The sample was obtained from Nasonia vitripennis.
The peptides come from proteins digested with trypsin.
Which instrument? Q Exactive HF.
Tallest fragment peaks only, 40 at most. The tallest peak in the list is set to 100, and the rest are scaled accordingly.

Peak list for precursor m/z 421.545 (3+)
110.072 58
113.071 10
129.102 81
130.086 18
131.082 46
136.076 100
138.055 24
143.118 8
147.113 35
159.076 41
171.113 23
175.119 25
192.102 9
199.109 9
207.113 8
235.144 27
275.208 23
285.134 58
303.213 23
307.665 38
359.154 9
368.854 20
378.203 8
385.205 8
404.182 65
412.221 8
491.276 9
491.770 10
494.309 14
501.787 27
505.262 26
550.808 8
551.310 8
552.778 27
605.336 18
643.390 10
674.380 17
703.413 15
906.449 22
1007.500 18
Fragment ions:
147.11,y1 +K
275.21,y2 +K
505.26,y4 +DD
906.45,y8
1007.50,y9 +T
552.78,y10++ +P
368.85,y10+++
159.08,b2 +AS
129.10,y1-H2O
130.09,y1-NH3
131.08,a2
359.15,DDK internal
Candidates:
  ASPTSSNIDDKK (99%)
Matched intensity: 36%; Cleavages seen: 6 of 11; Protein: Ran-specific GTPase-activating protein (100120568, A0A7M7LUZ9); Protein's organism: Nasonia vitripennis; Residues whose order the peaks leave open: A1-S2, S5-I8